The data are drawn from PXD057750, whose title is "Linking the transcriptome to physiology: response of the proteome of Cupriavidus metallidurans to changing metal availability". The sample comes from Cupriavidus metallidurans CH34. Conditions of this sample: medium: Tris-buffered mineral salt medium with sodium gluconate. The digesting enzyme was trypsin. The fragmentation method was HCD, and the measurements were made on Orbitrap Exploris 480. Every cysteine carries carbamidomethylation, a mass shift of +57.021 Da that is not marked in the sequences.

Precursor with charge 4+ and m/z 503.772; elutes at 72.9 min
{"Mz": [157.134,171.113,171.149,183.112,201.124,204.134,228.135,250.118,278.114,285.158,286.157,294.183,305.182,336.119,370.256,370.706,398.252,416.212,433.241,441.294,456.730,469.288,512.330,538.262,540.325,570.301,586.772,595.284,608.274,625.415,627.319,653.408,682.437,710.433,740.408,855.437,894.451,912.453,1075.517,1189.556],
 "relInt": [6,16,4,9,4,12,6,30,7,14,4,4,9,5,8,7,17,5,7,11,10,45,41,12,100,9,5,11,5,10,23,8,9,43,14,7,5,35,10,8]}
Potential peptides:
- RGAIAALGINYGDLGHQTGK	firm
Modifications: none
Intensity explained: 94%
Observed mass: 2011.059 Da
Ions assigned: {"171.113": "int(LG)", "204.134": "y2", "228.135": "int(IN)", "250.118": "int(NY-CO)", "278.114": "int(NY)", "285.158": "int(GIN)", "305.182": "y3", "336.119": "int(YGD)", "370.256": "a4", "370.706": "y7++", "398.252": "b4", "416.212": "y4-NH3", "433.241": "y4", "441.294": "a5", "456.730": "y9++", "469.288": "b5", "512.330": "a6", "538.262": "y10++", "540.325": "b6", "570.301": "y5", "586.772": "y11-NH3++", "595.284": "y11++", "625.415": "a7", "627.319": "y6", "653.408": "b7", "682.437": "a8", "710.433": "b8", "740.408": "y7", "855.437": "y8", "894.451": "y9-H2O", "912.453": "y9", "1075.517": "y10", "1189.556": "y11"}